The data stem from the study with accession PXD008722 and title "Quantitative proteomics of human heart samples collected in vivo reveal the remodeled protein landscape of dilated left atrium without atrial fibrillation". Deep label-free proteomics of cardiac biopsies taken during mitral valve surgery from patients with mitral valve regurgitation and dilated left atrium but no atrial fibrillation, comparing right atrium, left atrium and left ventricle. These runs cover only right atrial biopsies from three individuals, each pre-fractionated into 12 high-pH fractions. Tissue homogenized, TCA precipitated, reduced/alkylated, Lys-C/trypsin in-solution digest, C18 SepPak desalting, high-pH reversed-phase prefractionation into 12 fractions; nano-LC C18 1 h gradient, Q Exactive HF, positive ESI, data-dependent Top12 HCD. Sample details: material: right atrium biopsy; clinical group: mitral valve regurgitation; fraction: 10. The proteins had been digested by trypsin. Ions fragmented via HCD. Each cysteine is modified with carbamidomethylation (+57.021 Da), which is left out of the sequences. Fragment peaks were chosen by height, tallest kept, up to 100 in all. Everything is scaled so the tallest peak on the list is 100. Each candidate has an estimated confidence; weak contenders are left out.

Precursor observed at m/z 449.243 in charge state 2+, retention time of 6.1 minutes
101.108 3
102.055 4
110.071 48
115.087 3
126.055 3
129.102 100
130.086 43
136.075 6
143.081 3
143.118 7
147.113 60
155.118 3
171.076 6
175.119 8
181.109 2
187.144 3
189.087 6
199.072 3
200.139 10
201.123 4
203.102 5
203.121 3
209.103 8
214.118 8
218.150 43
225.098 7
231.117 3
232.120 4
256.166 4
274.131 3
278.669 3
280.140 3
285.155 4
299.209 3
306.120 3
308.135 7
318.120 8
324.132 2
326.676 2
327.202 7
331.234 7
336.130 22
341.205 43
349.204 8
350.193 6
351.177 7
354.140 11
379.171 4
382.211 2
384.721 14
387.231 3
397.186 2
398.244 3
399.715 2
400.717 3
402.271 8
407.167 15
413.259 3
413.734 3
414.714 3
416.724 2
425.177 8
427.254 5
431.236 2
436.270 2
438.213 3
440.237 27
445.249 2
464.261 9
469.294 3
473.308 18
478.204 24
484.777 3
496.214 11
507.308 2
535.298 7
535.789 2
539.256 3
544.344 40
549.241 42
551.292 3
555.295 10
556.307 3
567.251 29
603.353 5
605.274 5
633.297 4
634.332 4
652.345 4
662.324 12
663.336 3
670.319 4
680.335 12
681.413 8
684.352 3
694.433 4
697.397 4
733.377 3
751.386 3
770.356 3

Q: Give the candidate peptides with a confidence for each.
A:
#1 ESHAAALAK 0.99

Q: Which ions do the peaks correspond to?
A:
- 101.108: K immonium
- 102.055: a1
- 110.071: H immonium
- 115.087: internal AA-CO
- 129.102: y1-H2O
- 130.086: y1-NH3
- 143.081: internal AA
- 147.113: y1
- 181.109: internal HA-CO
- 189.087: a2
- 199.072: b2-H2O
- 200.139: y2-H2O
- 201.123: y2-NH3
- 209.103: internal HA
- 214.118: internal AAA
- 218.150: y2
- 225.098: internal SH
- 256.166: internal AAL
- 280.140: internal HAA
- 327.202: internal AAAL
- 331.234: y3
- 336.130: b3-H2O
- 341.205: y7++
- 351.177: internal HAAA
- 354.140: b3
- 384.721: y8++
- 397.186: a4
- 402.271: y4
- 407.167: b4-H2O
- 425.177: b4
- 440.237: prec-H2O++
- 473.308: y5
- 478.204: b5-H2O
- 496.214: b5
- 539.256: a6
- 544.344: y6
- 549.241: b6-H2O
- 567.251: b6
- 652.345: a7
- 662.324: b7-H2O
- 680.335: b7

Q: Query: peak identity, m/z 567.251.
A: Ion b6 is the peak at m/z 567.251: the first 6 residues (ESHAAA), charge 1+.

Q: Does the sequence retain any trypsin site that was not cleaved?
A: It has none.

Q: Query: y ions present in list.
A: y1, y2, y3, y4, y5, y6, y7 and y8.